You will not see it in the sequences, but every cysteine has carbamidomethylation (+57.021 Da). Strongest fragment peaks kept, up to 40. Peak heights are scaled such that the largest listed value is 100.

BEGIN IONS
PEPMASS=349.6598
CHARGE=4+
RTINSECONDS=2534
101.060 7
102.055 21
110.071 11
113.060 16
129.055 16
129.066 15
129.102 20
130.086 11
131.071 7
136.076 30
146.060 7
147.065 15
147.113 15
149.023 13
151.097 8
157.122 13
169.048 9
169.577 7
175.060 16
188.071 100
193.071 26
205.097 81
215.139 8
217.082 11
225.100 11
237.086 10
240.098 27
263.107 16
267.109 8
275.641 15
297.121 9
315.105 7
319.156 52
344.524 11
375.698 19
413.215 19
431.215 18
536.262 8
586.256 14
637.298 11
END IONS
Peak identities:
147.113: y(1)
413.215: y(3)
275.641: y(4)++
637.298: y(5)
319.156: y(5)++
375.698: y(6)++
129.102: y(1)-H2O
130.086: y(1)-NH3
431.215: y(7)-H2O++
240.098: b(2)-H2O
297.121: b(3)-H2O
102.055: a(1)
110.071: immonium H
Proposed peptide: EQGSDEISHHEK (prob. 0.90)
PTMs: none
Molecular formula: C56H86N18O24
Calculated mass: 1394.6062 Da
Mass error: +2.8 ppm
Cleavages seen: 5 of 11
Neutral mass: 1394.610 Da
Residues the ladder does not order: E1-E6, H10-E11

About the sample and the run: Biological source: Homo sapiens. Experimental condition: material: FFPE prostate tissue; extract: whole cell protein extract; method: super-SILAC spike-in, SAX fractionation, Q Exactive. The sample was digested using trypsin. The data were collected using HCD fragmentation.